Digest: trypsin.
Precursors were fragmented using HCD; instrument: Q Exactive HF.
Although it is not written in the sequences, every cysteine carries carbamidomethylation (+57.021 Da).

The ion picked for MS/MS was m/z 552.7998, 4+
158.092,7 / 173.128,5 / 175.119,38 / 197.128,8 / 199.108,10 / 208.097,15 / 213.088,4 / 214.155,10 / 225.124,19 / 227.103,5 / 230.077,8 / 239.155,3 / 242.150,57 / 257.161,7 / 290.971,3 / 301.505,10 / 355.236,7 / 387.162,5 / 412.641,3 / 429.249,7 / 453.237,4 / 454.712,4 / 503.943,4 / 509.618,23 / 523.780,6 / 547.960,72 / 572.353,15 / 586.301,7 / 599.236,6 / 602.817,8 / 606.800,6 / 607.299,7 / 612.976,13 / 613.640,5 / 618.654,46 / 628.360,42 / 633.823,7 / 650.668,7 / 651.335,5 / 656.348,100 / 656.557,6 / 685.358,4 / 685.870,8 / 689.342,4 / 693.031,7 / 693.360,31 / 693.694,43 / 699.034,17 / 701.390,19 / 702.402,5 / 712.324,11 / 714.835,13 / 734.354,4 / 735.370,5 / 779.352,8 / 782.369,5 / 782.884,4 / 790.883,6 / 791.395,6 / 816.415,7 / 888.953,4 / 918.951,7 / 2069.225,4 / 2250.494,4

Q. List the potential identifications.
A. LQLPDDRDGLRLDEGQIVR
Est. probability: 99%
Alternative assignments: nothing close

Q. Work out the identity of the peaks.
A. 158.092 -> y1-NH3; 175.119 -> y1; 213.088 -> int PD; 214.155 -> a2; 225.124 -> b2-NH3; 242.150 -> b2; 257.161 -> y2-NH3; 355.236 -> b3; 387.162 -> int DDR; 509.618 -> y13 3+; 547.960 -> y14 3+; 572.353 -> y5; 586.301 -> y15 3+; 618.654 -> y16 3+; 628.360 -> y11 2+; 656.348 -> y17 3+; 685.870 -> y12 2+; 699.034 -> y18 3+; 701.390 -> y6; 816.415 -> y7